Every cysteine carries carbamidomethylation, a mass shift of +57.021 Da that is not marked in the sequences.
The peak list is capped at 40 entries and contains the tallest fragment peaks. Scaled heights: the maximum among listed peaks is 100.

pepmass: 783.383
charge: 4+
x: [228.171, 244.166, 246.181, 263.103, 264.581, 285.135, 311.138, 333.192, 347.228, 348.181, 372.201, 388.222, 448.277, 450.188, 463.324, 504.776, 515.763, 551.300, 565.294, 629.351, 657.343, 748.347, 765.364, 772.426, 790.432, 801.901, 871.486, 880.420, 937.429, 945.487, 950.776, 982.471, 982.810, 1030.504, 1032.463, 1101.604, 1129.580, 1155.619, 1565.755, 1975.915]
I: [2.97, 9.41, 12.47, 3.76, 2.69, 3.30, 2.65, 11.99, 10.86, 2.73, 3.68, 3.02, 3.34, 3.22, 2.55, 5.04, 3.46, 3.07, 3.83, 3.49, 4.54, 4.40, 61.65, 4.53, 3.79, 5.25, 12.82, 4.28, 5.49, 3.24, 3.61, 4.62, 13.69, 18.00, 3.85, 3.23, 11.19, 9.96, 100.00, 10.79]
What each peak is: y2-18 228.171; y2 246.181; y3 347.228; b3 372.201; y4 448.277; y9^2 504.776; b8^2 515.763; b9^2 565.294; b10^2 629.351; b5 657.343; y7 772.426; b13^2 801.901; y8 871.486; y16^2 937.429; y24^3 982.471; y24^3 iso1 982.810; b8 1030.504; b9 1129.580; y10 1155.619; precursor^2 1565.755; b16 1975.915
Assignment: GKWERPFEVKDTEEEDFHVD[Dehydrated]QVTTVK
Estimated probability: 80%

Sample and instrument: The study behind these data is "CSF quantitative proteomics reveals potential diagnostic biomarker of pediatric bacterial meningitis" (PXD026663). The sample was taken from Homo sapiens. CSF 50 ul, RapigestSF denaturation, DTT reduction, IAM alkylation, overnight trypsin digestion, desalting; nanoLC (EASY-nLC 1000) Q Exactive Plus, 120 min gradient, DDA HCD. Sample conditions: material: cerebrospinal fluid. Protein cleavage by trypsin. Where isotope peaks gave a fragment's charge, it was converted to its singly charged m/z.